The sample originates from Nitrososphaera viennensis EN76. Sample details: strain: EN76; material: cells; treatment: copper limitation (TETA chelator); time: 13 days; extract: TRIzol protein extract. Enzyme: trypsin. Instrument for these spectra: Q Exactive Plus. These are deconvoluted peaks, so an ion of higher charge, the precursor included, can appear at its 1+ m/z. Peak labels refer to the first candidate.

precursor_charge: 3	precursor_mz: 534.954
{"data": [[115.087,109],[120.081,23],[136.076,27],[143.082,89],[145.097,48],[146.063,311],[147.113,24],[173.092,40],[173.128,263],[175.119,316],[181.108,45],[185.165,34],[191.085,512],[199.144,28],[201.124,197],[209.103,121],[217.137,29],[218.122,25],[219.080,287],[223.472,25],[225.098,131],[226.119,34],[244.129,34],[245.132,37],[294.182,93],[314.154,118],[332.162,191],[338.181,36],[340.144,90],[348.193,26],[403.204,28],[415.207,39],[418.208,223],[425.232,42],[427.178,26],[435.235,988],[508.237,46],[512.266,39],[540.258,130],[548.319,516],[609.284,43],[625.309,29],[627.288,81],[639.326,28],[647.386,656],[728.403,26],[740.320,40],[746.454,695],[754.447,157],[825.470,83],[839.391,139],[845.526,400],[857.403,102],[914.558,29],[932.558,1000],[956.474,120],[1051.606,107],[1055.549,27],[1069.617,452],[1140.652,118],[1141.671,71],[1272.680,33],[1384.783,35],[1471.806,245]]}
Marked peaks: 136.08 is imm(Y), 173.13 is int(SI-CO), 175.12 is y1, 181.11 is int(AH-CO), 191.09 is a2, 199.14 is int(VV), 201.12 is int(SI), 209.10 is int(AH), 217.14 is int(IM-CO), 218.12 is y3++, 219.08 is b2, 225.10 is int(HS), 245.13 is int(IM), 314.15 is b3-H2O, 332.16 is b3, 338.18 is y2, 340.14 is int(MAH), 403.20 is int(SIMA), 418.21 is y3-NH3, 427.18 is int(MAHS), 435.24 is y3, 548.32 is y4, 647.39 is y5, 740.32 is b7-H2O, 746.45 is y6, 839.39 is b8-H2O, 845.53 is y7, 857.40 is b8, 914.56 is y8-H2O, 932.56 is y8, 956.47 is b9, 1051.61 is y9-H2O, 1055.55 is b10, 1069.62 is y9, 1140.65 is y10, 1384.78 is y12, 1471.81 is y13
Call: MSIMAHSVVVLPYR (0.99)
Molecular formula: C72H119N19O18S2 | Intensity explained: 83% | Measured neutral mass: 1601.840 Da